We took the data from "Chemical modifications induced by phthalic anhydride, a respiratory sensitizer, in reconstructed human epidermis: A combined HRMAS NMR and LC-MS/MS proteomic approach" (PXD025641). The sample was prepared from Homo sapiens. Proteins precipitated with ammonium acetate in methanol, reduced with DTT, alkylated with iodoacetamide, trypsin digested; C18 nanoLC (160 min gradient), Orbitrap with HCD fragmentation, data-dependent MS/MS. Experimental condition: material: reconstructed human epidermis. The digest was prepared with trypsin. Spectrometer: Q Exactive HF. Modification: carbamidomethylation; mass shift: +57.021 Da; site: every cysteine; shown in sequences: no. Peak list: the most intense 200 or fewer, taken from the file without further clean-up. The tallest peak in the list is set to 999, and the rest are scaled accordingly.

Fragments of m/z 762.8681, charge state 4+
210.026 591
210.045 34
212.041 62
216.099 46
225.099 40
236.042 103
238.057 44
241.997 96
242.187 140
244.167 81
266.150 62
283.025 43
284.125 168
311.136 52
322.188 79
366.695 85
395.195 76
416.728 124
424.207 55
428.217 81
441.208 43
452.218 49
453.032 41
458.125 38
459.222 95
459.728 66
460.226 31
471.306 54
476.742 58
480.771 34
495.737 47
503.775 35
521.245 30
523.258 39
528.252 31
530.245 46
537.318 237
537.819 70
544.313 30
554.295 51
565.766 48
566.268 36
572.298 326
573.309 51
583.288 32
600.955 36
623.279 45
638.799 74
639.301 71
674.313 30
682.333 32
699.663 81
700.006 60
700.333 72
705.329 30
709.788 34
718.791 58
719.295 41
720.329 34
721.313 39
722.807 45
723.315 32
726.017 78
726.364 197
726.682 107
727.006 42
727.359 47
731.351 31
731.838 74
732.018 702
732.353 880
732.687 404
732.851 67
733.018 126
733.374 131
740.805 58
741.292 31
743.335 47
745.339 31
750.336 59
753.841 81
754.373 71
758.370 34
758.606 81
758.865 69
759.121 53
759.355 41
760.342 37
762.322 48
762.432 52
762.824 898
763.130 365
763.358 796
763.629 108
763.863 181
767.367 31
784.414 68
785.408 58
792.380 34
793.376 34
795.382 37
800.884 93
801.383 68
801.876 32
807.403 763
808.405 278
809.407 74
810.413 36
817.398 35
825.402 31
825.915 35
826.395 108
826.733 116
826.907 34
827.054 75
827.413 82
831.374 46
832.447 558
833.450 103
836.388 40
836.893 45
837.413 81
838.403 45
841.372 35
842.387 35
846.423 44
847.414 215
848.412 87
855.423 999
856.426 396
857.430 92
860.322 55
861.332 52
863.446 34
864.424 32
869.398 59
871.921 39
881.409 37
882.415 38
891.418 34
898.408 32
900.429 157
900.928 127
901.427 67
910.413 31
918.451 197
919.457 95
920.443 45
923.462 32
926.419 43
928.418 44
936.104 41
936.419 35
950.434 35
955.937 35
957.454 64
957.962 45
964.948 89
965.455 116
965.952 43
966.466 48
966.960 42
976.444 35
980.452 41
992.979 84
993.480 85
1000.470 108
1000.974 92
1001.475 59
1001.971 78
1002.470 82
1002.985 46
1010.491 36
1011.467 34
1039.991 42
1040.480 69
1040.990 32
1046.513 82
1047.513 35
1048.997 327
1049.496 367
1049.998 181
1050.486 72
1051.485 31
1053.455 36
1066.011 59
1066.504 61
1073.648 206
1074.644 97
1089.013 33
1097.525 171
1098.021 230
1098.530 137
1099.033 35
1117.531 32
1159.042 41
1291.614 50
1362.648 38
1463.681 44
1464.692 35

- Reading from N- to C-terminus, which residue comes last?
  The residue is lysine (K).

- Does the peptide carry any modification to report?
  None.

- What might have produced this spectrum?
  KGASDLPGEPPAEGAAHTASSAQADCTARPK 0.99

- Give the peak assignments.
  - 216.099: internal-GAS
- 244.167: y2
- 266.150: internal-PPA
- 284.125: internal-PGE
- 366.695: y6(2+)
- 395.195: internal-EPPA
- 424.207: y7(2+)
- 428.217: b9(2+)
- 441.208: b5-18
- 452.218: internal-PPAEG
- 459.222: b5
- 460.226: b5 M+1
- 471.306: y4
- 476.742: b10(2+)
- 554.295: b6-18
- 699.663: y21(3+)
- 732.018: y22(3+)
- 732.353: y22(3+) M+1
- 732.687: y22(3+) M+2
- 733.018: y22(3+) M+3
- 758.370: precursor-18(4+)
- 758.606: precursor-17(4+)
- 800.884: y15(2+)
- 801.383: y15(2+) M+1
- 826.395: y25(3+)
- 826.733: y25(3+) M+1
- 837.413: b9-18
- 838.403: b9-17
- 847.414: y7
- 848.412: y7 M+1
- 855.423: b9
- 856.426: b9 M+1
- 857.430: b9 M+2
- 871.921: y17(2+)
- 891.418: y18-18(2+)
- 900.429: y18(2+)
- 900.928: y18(2+) M+1
- 901.427: y18(2+) M+2
- 918.451: y8
- 919.457: y8 M+1
- 955.937: y19-18(2+)
- 957.454: b21-18(2+)
- 957.962: b21-18(2+) M+1
- 964.948: y19(2+)
- 965.455: y19(2+) M+1
- 965.952: y19(2+) M+2
- 992.979: b22-18(2+)
- 993.480: b22-18(2+) M+1
- 1000.470: y20(2+)
- 1000.974: y20(2+) M+1
- 1001.475: y20(2+) M+2
- 1001.971: y20(2+) M+3
- 1039.991: y21-18(2+)
- 1040.480: y21-17(2+)
- 1040.990: y21-17(2+) M+1
- 1046.513: y9
- 1047.513: y9 M+1
- 1048.997: y21(2+)
- 1049.496: y21(2+) M+1
- 1049.998: y21(2+) M+2
- 1066.011: b23(2+)
- 1066.504: b23(2+) M+1
- 1089.013: y22-17(2+)
- 1097.525: y22(2+)
- 1098.021: y22(2+) M+1
- 1098.530: y22(2+) M+2
- 1099.033: y22(2+) M+3
- 1159.042: b25(2+)
- 1291.614: y12
- 1362.648: y13

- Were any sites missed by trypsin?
  Count: 1. Location: after K1.

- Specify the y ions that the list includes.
  y2, y4, y6, y7, y8, y9, y12, y13, y15, y17, y18, y19, y20, y21, y22 and y25.